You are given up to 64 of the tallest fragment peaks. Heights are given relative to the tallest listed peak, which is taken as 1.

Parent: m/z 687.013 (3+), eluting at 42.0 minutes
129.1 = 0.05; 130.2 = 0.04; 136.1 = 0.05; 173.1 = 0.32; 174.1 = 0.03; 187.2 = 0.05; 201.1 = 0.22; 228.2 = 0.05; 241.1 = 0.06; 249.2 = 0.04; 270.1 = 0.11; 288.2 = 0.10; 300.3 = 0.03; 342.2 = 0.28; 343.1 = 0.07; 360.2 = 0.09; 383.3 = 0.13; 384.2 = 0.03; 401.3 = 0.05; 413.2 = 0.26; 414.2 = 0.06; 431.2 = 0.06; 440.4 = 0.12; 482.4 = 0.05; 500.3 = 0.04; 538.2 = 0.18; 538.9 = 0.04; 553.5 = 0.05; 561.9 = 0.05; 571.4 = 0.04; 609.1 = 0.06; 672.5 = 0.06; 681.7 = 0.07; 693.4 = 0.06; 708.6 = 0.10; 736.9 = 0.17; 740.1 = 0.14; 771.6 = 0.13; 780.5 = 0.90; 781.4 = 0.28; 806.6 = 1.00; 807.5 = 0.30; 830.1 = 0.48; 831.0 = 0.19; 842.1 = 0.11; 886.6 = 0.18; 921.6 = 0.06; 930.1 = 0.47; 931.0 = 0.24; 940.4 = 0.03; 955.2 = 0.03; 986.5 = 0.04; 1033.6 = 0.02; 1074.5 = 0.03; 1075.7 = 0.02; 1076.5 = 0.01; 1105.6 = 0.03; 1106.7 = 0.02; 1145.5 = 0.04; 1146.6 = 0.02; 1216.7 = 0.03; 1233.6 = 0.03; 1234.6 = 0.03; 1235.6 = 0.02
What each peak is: 440.4: y(4); 571.4: y(5); 672.5: y(6); 940.4: y(9); 693.4: y(13)^2; 736.9: y(14)^2; 780.5: y(15)^2; 830.1: y(16)^2; 886.6: y(17)^2; 930.1: y(18)^2; 201.1: b(2); 288.2: b(3); 401.3: b(4); 500.3: b(5); 1233.6: b(12); 771.6: y(15)-H2O^2; 270.1: b(3)-H2O; 383.3: b(4)-H2O; 482.4: b(5)-H2O; 173.1: a(2); 384.2: b(4)-H2O 13C
Top candidate: SLSLVSSSSRDNPGTMPAPR
Match confidence: confident, 99%
Close rivals: none found
Monoisotopic mass: 2058.0164 Da
Share of listed intensity explained: 46%
Protein: Vacuolar protein sorting 13D (Vps13d, B1ART2)
Order taken from the database: S1-L2, S8-D11, P13-G14, P17-R20

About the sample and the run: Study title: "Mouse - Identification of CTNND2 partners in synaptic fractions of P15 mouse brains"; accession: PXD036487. The sample was taken from Mus musculus. The sample: strain: Swiss; material: brain synaptic membrane fraction; time: postnatal day 15. The protein sample was treated with trypsin for digestion. Spectra were recorded on Orbitrap Fusion using HCD fragmentation. Fragment tolerance: 0.5 m/z.